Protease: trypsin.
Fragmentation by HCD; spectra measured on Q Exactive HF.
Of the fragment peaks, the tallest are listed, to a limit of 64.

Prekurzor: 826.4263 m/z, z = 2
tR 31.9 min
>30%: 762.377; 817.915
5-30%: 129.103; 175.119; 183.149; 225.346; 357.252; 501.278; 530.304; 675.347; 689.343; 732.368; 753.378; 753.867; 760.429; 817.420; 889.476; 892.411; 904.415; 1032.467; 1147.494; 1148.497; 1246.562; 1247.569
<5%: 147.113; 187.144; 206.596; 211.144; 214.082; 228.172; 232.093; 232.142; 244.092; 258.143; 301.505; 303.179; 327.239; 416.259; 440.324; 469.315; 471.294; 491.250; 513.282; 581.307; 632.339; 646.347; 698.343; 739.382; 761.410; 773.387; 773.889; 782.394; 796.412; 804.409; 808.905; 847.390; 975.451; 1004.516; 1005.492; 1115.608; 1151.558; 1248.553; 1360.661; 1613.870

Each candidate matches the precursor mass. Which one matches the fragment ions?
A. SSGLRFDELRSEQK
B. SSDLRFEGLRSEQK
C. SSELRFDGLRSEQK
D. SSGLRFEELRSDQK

A

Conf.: 0.99
Identified fragments: {"precursor-NH3++": 817.92, "precursor-H2O++": 817.42, "y1-H2O": 129.10, "y7": 889.48, "y6": 760.43, "b8": 892.41, "b12++": 689.34, "b13++": 753.38, "b5": 501.28, "y9": 1151.56, "b9": 1005.49, "y12++": 739.38, "y13-H2O++": 773.89, "b10++": 581.31, "y4": 491.25, "b3-H2O": 214.08, "y1": 147.11, "b12-NH3": 1360.66, "y8": 1004.52, "b3": 232.09, "y2-NH3": 258.14}